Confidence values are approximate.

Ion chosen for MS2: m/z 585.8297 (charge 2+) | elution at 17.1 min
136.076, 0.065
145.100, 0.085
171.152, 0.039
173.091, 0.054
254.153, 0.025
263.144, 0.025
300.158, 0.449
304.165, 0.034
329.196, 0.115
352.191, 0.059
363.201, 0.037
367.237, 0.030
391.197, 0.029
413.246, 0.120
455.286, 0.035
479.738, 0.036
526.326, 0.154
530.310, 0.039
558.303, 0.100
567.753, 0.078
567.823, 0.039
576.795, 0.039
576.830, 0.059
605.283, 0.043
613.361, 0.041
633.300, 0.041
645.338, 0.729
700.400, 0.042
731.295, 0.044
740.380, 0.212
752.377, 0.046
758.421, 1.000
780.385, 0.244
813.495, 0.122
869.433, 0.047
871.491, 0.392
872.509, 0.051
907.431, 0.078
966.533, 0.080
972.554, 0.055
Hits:
1) ADLLLSTQPGR | confident
Mods: none; Mass error: +3.8 ppm; Intensity explained: 56%; Bond coverage: 5 of 10; Species: Homo sapiens; Order not fixed by the main ion series: A1-L3, T7-Q8, P9-R11
Peaks accounted for:
329.196,y3
558.303,y5
645.338,y6
758.421,y7
300.158,b3
413.246,b4
526.326,b5
613.361,b6
576.830,precursor-H2O 2+
455.286,internal DLLL

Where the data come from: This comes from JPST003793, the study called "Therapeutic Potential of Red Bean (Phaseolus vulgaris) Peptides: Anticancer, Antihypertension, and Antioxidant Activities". The sample under study is from Homo sapiens. Cells lysed in 0.5% SDS, acetone-precipitated, reduced (DTT), alkylated (iodoacetamide), trypsin-digested in solution; nanoLC on Acclaim PepMap C18, 30 min 5–55% acetonitrile gradient, Bruker impact II Q-TOF, CaptiveSpray ESI, CID MS/MS. Sample conditions: strain: SiHa (cervical carcinoma); material: cells; treatment: RB-8 peptide (LIIPATSTKFL); dose: 490.625 µg/mL; time: 24 h; medium: DMEM with 10% fetal bovine serum; method: nanoLC-Q-TOF shotgun proteomics. Digestion of the proteins employed trypsin.